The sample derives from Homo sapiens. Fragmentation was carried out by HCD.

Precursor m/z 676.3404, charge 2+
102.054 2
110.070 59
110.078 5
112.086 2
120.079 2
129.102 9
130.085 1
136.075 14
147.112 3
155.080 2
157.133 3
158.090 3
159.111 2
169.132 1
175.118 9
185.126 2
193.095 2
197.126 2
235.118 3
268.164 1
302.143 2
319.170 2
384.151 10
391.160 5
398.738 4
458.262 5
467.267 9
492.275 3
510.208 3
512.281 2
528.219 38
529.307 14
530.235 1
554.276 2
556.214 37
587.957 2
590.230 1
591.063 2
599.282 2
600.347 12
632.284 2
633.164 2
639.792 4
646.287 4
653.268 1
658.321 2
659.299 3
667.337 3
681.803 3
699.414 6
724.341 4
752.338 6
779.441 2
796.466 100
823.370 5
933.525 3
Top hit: [Gln->pyro-Glu]-QSGYHPVAPLGSR
Confidence: 99%
Chemical formula: C60H90N18O18 | Calculated monoisotopic mass: 1350.6680 Da | Mass error: -1.3 ppm | Share of listed intensity explained: 81% | Bond coverage: 7 of 12 | Protein's organism: Homo sapiens | Order not fixed by the main ion series: Q1-Y4, P9-L10, G11-S12
Assigned peaks: {"175.118": "y1 +R", "319.170": "y3 +GS", "529.307": "y5 +PL", "600.347": "y6 +A", "699.414": "y7 +V", "796.466": "y8 +P", "398.738": "y8^2+", "933.525": "y9 +H", "467.267": "y9^2+", "556.214": "b5", "653.268": "b6 +P", "752.338": "b7 +V", "823.370": "b8 +A", "158.090": "y1-NH3", "302.143": "y3-NH3", "512.281": "y5-NH3", "779.441": "y8-NH3", "458.262": "y9-H2O^2+", "528.219": "a5", "724.341": "a7", "667.337": "precursor-H2O^2+", "169.132": "int. PV-CO", "197.126": "int. PV", "235.118": "int. HP", "268.164": "int. PVA", "110.070": "Imm-H", "112.086": "Imm-R-NH3", "136.075": "Imm-Y"}